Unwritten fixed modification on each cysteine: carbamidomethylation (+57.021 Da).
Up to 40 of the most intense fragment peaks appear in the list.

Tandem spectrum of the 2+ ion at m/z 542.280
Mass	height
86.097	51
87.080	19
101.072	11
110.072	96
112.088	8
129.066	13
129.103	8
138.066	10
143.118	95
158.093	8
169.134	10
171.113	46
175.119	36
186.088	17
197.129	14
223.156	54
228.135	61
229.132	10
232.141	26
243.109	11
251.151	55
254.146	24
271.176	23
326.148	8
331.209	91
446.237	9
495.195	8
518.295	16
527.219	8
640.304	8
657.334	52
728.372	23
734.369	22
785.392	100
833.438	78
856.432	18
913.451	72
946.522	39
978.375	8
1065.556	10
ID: GLGAGANPDVGR [0.99]
Mods: none
Chemical formula: C44H74N16O16
Bonds covered: 9 of 11
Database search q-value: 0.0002
Protein: Cell division protein FtsZ (ftsZ, A0ABY3Z883)
Species: Streptomyces rimosus
Neutral mass: 1082.545 Da
Order not shown by the fragments: G1-L2, N7-P8
Assignments: {"86.10": "Imm-L/I", "101.07": "internal-GA-CO", "112.09": "Imm-R-NH3", "129.07": "internal-GA", "143.12": "a2", "158.09": "y1-NH3", "171.11": "b2", "175.12": "y1", "186.09": "internal-AN", "228.14": "b3", "232.14": "y2", "243.11": "internal-GAN", "331.21": "y3", "446.24": "y4", "640.30": "y6-NH3", "657.33": "y6", "728.37": "y7", "785.39": "y8", "856.43": "y9", "913.45": "y10"}

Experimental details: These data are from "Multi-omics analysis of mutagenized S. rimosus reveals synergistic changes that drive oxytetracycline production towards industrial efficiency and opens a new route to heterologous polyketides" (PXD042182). Origin (species): Streptomyces rimosus subsp. rimosus. The digesting enzyme was trypsin. Note that the instrument was Q Exactive HF. Fragments with a clear isotope pattern were recalculated as singly charged ions.